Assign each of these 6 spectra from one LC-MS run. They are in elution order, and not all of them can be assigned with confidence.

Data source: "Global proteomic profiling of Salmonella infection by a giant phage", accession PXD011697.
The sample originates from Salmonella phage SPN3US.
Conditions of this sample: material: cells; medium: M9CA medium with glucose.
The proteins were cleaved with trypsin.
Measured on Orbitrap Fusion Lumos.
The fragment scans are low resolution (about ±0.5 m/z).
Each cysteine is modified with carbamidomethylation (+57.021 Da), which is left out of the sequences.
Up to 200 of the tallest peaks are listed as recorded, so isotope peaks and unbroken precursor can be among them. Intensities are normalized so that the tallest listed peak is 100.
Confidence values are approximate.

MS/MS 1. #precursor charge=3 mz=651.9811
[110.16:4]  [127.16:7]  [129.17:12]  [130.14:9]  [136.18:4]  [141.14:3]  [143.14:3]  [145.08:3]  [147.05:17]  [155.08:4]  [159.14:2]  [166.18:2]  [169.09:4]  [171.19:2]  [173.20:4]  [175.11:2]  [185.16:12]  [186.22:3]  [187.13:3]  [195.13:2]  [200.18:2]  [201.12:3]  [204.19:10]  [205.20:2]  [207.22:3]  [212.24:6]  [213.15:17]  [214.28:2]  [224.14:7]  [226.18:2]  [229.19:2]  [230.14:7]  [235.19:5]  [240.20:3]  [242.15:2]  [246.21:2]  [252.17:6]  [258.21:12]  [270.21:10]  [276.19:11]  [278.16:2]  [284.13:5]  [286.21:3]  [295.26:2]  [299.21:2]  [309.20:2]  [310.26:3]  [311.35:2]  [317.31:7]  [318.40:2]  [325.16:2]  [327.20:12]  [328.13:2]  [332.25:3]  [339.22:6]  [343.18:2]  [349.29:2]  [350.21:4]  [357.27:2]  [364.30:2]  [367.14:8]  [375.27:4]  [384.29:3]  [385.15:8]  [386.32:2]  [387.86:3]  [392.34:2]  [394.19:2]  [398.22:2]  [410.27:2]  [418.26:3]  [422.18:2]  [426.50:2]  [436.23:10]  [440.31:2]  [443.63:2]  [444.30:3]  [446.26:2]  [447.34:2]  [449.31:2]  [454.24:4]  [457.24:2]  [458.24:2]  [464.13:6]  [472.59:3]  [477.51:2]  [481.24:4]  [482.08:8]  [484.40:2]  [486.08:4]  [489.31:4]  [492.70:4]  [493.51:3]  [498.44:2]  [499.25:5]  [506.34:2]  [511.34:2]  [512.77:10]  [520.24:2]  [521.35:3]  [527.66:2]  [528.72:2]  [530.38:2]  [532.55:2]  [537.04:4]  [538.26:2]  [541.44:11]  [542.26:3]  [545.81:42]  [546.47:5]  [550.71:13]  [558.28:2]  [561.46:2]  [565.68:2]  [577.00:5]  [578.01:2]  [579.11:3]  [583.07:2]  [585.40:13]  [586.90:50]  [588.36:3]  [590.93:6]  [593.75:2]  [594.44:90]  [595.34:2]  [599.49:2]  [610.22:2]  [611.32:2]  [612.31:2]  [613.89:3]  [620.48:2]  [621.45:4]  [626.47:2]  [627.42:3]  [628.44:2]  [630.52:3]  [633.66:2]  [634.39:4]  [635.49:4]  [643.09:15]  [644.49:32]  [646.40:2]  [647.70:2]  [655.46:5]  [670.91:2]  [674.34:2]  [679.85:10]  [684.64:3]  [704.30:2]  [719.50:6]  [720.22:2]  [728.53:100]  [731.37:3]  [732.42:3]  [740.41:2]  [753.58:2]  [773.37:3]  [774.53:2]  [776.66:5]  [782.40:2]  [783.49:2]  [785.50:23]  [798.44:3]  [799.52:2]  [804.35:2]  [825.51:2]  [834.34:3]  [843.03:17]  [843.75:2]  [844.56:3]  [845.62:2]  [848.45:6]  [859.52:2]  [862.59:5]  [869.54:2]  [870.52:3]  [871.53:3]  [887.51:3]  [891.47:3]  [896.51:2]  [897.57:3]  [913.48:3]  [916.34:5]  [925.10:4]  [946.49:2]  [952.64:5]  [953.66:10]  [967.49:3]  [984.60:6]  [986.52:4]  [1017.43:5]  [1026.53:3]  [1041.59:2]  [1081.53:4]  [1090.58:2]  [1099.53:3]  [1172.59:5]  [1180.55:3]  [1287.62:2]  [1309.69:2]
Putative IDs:
  DGPDNPAN(deam)GPRPLYNVEK (prob. 99%)
PTMs: deamidation on N8 | Formula: C84H128N24O30
Peak annotations:
* 129.17 = y1-H2O
* 136.18 = imm Y
* 147.05 = y1
* 173.20 = b2
* 258.21 = y2-H2O
* 270.21 = b3
* 276.19 = y2
* 367.14 = b4-H2O
* 375.27 = y3
* 385.15 = b4
* 386.32 = b4 M+1
* 489.31 = y4
* 499.25 = b5
* 586.90 = y10++
* 643.09 = b13-H2O++
* 644.49 = y11++
* 679.85 = y12++
* 728.53 = y13++
* 785.50 = y14++
* 843.03 = y15++

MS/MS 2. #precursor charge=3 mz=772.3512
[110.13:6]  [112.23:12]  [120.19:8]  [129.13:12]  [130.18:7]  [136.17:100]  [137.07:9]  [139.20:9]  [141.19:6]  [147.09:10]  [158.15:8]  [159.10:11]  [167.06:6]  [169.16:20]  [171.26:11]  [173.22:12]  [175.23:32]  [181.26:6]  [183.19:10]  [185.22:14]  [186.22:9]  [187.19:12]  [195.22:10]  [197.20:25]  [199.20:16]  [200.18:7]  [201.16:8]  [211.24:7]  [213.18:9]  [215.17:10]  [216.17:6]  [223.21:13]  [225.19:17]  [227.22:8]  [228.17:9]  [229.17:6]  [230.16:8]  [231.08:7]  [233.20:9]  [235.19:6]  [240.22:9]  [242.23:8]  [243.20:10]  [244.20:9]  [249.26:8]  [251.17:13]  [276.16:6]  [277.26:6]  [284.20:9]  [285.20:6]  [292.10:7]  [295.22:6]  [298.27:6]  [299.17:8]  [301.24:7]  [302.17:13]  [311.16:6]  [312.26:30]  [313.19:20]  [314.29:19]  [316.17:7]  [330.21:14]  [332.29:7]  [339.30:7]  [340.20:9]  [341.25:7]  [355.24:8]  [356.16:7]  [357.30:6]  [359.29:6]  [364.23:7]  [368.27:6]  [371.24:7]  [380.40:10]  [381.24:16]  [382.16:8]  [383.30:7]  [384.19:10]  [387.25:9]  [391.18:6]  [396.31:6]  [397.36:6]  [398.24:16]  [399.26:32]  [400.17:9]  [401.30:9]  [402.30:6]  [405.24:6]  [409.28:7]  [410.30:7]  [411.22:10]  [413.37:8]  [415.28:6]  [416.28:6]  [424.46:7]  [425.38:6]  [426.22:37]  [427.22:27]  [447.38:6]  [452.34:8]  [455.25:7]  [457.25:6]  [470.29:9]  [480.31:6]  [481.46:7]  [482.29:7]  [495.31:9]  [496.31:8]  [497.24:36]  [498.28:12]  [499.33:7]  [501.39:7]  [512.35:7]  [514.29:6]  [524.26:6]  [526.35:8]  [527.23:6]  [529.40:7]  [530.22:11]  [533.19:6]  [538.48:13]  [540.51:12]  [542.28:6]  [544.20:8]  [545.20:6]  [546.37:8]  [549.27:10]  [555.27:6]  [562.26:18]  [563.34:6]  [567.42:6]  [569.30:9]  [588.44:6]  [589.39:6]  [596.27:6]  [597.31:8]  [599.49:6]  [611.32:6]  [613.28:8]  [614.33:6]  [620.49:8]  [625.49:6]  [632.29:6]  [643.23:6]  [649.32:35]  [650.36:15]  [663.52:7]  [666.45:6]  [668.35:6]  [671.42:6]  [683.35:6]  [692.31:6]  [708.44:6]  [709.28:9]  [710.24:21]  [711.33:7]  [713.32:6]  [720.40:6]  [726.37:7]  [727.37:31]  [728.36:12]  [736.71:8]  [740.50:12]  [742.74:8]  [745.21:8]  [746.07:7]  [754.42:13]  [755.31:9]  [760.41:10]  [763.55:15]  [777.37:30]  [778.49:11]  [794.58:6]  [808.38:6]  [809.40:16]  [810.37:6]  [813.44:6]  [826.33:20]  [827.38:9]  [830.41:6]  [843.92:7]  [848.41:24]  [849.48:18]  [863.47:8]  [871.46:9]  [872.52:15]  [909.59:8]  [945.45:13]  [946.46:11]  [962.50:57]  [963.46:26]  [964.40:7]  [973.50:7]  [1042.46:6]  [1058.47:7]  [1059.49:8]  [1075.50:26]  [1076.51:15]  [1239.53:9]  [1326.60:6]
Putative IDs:
  (fo)-LGDNANDVYSYLNAQSYSHR (prob. 80%)
Peak annotations:
* 110.13 = imm H
* 136.17 = imm Y
* 175.23 = y1
* 199.20 = b2
* 312.26 = y2
* 381.24 = y3-H2O
* 399.26 = y3
* 400.17 = y3 M+1
* 411.22 = b4-NH3
* 497.24 = y12+++
* 530.22 = b10-H2O++ or y13+++
* 538.48 = y9++
* 562.26 = y4
* 563.34 = y4 M+1
* 596.27 = b6-NH3
* 613.28 = b6
* 649.32 = y5
* 650.36 = y5 M+1
* 760.41 = y6-NH3
* 777.37 = y6
* 778.49 = y6 M+1
* 809.40 = b8-H2O
* 830.41 = y7-H2O
* 848.41 = y7
* 945.45 = y8-NH3
* 962.50 = y8
* 963.46 = y8 M+1
* 1075.50 = y9
* 1076.51 = y9 M+1

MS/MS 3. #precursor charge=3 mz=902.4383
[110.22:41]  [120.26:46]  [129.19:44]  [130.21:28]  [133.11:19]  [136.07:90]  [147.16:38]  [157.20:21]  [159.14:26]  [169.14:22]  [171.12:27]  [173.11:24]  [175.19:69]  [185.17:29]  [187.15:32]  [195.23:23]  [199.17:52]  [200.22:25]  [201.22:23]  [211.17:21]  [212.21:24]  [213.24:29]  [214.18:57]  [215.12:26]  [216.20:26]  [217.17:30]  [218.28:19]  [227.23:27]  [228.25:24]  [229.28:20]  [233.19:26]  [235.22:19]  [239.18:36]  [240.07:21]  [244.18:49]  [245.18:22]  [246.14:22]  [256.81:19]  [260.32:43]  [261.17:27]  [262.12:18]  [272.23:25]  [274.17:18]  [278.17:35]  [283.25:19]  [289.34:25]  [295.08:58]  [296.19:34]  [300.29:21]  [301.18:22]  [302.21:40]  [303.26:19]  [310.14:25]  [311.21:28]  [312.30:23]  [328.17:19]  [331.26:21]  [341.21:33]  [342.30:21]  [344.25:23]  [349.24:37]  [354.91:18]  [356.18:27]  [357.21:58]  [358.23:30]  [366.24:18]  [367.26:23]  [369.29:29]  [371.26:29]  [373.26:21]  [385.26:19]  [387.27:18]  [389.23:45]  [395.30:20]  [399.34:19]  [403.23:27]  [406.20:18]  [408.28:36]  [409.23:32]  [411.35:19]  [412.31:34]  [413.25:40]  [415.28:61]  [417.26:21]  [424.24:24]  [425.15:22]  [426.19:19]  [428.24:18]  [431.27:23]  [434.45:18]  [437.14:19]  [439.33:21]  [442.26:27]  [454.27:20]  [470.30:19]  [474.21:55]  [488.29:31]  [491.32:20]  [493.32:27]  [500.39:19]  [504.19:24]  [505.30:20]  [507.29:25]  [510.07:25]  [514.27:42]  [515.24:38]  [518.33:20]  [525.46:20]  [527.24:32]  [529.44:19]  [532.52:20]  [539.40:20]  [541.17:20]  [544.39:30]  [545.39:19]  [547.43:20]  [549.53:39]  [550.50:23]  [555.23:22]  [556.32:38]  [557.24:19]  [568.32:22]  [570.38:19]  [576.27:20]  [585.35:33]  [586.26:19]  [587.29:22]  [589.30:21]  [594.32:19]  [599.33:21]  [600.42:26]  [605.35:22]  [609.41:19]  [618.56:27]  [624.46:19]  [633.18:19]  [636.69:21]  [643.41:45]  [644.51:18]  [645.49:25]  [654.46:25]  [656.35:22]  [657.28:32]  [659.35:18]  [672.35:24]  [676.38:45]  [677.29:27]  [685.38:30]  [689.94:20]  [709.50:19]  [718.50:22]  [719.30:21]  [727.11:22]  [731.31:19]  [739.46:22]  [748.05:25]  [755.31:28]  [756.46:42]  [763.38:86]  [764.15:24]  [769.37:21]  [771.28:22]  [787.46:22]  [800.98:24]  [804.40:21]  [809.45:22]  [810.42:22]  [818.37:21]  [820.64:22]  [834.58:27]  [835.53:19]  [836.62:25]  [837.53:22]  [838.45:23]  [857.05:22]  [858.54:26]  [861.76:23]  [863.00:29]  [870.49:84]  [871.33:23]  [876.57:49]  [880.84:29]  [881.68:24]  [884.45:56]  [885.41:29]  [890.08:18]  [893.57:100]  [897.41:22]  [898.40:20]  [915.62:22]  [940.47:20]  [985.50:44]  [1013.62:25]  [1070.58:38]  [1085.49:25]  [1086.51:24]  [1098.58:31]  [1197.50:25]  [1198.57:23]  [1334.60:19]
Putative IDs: unassigned

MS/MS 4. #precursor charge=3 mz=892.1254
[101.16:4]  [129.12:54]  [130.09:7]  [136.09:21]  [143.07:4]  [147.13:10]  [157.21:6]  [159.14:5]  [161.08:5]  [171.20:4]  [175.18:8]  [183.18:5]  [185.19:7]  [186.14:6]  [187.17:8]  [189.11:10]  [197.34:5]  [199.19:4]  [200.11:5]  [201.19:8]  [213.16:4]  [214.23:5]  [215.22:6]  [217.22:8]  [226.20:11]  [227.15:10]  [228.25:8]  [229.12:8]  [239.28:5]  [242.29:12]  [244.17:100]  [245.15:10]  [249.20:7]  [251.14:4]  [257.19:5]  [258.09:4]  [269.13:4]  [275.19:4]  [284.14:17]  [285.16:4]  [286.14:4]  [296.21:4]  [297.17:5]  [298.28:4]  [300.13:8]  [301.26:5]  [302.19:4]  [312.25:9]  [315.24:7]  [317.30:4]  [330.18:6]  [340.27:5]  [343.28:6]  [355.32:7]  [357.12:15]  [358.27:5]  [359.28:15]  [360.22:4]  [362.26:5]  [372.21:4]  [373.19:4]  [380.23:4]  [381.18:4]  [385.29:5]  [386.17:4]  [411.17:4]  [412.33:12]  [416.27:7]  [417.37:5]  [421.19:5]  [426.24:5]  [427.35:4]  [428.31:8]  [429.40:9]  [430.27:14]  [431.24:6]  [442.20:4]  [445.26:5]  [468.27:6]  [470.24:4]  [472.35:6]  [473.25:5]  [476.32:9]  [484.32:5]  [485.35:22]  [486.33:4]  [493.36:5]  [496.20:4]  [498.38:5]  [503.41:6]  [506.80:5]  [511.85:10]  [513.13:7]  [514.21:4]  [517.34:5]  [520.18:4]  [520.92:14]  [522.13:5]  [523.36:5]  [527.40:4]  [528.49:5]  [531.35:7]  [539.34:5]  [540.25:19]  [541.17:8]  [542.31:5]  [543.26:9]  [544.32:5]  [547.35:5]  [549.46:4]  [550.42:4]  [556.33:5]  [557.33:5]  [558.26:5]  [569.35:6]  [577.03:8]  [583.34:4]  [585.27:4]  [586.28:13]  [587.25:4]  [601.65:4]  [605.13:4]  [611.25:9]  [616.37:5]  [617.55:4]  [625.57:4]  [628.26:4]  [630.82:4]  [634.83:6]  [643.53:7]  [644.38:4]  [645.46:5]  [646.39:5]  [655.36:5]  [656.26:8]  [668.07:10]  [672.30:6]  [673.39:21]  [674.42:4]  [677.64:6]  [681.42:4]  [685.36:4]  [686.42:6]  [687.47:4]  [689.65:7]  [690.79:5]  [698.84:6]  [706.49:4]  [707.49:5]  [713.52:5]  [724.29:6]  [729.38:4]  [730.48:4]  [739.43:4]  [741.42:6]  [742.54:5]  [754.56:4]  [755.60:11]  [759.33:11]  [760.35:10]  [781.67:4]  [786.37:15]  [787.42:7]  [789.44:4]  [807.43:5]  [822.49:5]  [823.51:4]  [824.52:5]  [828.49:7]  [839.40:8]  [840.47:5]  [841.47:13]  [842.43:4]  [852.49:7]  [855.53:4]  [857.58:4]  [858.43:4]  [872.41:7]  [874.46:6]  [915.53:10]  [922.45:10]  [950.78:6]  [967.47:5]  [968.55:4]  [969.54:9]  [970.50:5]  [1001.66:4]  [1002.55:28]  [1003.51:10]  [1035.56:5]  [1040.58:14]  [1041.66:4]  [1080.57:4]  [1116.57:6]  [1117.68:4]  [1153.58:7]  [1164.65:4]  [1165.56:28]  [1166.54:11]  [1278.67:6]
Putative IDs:
  STLKPEGQQALDQLYSQ(deam)LSNLDPK (prob. 98%)
PTMs: deamidation on Q17 | Formula: C116H188N30O42 | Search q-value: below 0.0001
Peak annotations:
* 129.12 = y1-H2O
* 136.09 = imm Y
* 147.13 = y1
* 189.11 = b2
* 226.20 = y2-H2O
* 244.17 = y2
* 284.14 = b3-H2O
* 357.12 = b7++
* 359.28 = y3
* 360.22 = y3 M+1
* 412.33 = b4-H2O
* 430.27 = b4
* 472.35 = y4
* 485.35 = b9++
* 520.92 = b10++
* 527.40 = b5
* 586.28 = y5
* 587.25 = y5 M+1
* 673.39 = y6
* 674.42 = y6 M+1
* 755.60 = b14++
* 786.37 = y7
* 787.42 = y7 M+1
* 841.47 = b8
* 842.43 = b8 M+1
* 915.53 = y8
* 969.54 = b9
* 970.50 = b9 M+1
* 1002.55 = y9
* 1003.51 = y9 M+1
* 1040.58 = b10
* 1041.66 = b10 M+1
* 1153.58 = b11
* 1165.56 = y10
* 1166.54 = y10 M+1
* 1278.67 = y11

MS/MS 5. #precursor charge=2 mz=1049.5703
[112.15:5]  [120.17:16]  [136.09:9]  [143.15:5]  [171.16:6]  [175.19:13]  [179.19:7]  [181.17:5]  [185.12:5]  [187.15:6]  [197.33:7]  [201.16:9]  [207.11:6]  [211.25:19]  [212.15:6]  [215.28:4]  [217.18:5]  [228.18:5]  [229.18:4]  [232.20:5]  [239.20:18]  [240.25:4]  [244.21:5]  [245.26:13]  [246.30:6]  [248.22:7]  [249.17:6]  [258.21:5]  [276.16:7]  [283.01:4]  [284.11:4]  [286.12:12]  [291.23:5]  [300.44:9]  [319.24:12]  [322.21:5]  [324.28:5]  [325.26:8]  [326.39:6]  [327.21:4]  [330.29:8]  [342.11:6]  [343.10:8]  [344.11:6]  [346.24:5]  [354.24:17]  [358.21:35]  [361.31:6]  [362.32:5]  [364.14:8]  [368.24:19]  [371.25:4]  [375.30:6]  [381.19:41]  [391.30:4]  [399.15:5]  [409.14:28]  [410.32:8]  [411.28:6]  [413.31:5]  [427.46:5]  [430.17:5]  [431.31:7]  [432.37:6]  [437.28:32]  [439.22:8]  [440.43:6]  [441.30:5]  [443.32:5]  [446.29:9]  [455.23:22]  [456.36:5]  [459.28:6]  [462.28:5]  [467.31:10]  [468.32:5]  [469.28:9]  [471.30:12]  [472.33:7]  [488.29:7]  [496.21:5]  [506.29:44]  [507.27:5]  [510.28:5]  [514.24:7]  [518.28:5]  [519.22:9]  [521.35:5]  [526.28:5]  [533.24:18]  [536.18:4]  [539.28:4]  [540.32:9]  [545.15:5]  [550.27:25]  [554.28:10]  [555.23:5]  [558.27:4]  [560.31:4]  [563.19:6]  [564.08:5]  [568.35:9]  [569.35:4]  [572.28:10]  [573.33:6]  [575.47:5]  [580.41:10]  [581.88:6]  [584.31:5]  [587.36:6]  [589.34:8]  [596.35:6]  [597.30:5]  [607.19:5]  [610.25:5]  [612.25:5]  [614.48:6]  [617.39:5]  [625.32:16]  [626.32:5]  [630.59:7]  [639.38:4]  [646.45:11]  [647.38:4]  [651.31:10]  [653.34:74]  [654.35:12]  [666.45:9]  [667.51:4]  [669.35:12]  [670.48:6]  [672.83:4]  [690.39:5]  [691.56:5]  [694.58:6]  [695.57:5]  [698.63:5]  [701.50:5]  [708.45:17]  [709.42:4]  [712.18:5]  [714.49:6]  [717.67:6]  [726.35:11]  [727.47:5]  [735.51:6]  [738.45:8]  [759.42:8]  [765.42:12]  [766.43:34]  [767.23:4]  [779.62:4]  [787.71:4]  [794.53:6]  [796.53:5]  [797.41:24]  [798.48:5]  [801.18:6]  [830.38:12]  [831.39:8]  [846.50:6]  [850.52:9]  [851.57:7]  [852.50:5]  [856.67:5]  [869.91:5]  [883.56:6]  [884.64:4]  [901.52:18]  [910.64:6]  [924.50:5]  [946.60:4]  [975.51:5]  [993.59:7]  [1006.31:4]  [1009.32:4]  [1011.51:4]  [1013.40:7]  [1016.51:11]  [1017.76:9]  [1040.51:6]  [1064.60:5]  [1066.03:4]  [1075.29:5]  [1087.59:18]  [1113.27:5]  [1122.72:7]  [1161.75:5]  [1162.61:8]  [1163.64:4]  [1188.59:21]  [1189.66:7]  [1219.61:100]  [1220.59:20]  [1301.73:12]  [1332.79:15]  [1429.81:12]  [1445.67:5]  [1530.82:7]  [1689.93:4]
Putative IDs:
  (+26)-VLESLTGALTADAALLSAAER (prob. 90%)
PTMs: an acetaldehyde adduct on the N-terminus | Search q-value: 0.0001
Peak annotations:
* 175.19 = y1
* 211.25 = a2
* 239.20 = b2
* 286.12 = y2-H2O
* 358.21 = y3-NH3
* 368.24 = b3
* 375.30 = y3
* 437.28 = b4-H2O
* 446.29 = y4
* 455.23 = b4
* 456.36 = b4 M+1
* 533.24 = y5
* 540.32 = a5
* 550.27 = b5-H2O
* 568.35 = b5
* 646.45 = y6
* 647.38 = y6 M+1
* 651.31 = b6-H2O or y13++
* 669.35 = b6
* 670.48 = b6 M+1
* 708.45 = b7-H2O
* 709.42 = b7-H2O M+1
* 726.35 = b7
* 727.47 = b7 M+1
* 759.42 = y7
* 797.41 = b8
* 798.48 = b8 M+1
* 830.38 = y8
* 831.39 = y8 M+1
* 901.52 = y9
* 993.59 = b10-H2O
* 1011.51 = b10
* 1016.51 = y10
* 1064.60 = b11-H2O
* 1087.59 = y11
* 1188.59 = y12
* 1189.66 = y12 M+1
* 1301.73 = y13
* 1429.81 = y15
* 1530.82 = y16

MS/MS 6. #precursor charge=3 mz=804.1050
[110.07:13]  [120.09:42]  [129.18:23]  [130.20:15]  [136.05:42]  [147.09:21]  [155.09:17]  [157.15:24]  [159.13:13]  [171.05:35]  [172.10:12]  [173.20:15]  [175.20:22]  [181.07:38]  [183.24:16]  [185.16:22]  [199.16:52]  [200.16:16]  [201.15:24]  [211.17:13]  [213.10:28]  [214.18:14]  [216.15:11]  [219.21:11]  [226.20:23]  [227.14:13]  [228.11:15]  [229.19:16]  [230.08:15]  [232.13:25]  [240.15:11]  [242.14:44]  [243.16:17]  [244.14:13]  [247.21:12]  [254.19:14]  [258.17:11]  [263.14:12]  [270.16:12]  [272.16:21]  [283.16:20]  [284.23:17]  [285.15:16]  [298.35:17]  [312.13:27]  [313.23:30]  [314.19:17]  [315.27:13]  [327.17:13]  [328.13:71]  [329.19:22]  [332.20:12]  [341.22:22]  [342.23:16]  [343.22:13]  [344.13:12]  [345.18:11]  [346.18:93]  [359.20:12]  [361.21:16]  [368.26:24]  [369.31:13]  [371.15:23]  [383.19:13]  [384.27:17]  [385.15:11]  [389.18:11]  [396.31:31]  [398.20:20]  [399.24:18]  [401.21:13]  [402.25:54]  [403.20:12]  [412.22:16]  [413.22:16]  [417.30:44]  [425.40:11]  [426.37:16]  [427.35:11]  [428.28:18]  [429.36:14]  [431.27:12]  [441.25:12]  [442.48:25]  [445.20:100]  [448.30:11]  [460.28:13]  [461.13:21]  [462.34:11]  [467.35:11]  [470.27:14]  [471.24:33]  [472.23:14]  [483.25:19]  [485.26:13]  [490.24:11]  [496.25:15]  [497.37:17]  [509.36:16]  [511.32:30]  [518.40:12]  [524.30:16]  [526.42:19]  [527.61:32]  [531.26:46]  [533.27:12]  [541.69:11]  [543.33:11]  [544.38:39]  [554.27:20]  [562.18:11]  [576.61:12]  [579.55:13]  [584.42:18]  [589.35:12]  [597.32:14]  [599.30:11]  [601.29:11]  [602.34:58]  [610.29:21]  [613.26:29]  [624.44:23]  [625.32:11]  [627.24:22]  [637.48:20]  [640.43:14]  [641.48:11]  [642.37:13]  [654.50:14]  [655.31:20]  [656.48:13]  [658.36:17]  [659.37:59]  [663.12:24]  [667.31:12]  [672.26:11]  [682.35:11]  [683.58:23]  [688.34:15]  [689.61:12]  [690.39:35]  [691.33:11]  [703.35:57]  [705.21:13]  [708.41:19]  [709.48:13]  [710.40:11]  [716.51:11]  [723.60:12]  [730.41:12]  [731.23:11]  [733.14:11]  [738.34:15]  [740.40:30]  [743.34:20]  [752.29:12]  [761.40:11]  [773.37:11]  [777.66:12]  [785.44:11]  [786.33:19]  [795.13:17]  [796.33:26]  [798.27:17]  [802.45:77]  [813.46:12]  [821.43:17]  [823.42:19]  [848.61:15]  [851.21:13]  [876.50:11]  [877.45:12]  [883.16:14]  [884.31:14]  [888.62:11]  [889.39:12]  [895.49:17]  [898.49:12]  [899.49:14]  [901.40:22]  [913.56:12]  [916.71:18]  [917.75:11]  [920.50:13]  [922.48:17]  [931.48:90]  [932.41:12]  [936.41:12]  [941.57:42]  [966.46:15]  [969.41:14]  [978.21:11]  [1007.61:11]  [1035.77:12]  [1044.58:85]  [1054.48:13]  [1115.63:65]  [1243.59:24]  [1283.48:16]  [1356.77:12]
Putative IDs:
  (+26)-ATFVVDPQGIIQAIEVTAEGIGR (prob. 85%)
PTMs: an acetaldehyde adduct on the N-terminus | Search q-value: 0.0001
Peak annotations:
* 120.09 = imm F
* 157.15 = y1-H2O
* 171.05 = a2
* 175.20 = y1
* 181.07 = b2-H2O
* 199.16 = b2
* 232.13 = y2
* 327.17 = y3-H2O
* 328.13 = b3-H2O
* 345.18 = y3
* 346.18 = b3
* 384.27 = y4-H2O
* 402.25 = y4
* 403.20 = y4 M+1
* 445.20 = b4
* 531.26 = y5
* 544.38 = b5
* 602.34 = y6
* 659.37 = b6
* 703.35 = y7
* 740.40 = b14++
* 785.44 = y8-NH3
* 876.50 = y17++
* 931.48 = y9
* 932.41 = y9 M+1
* 941.57 = b9
* 1044.58 = y10
* 1054.48 = b10
* 1115.63 = y11
* 1243.59 = y12
* 1356.77 = y13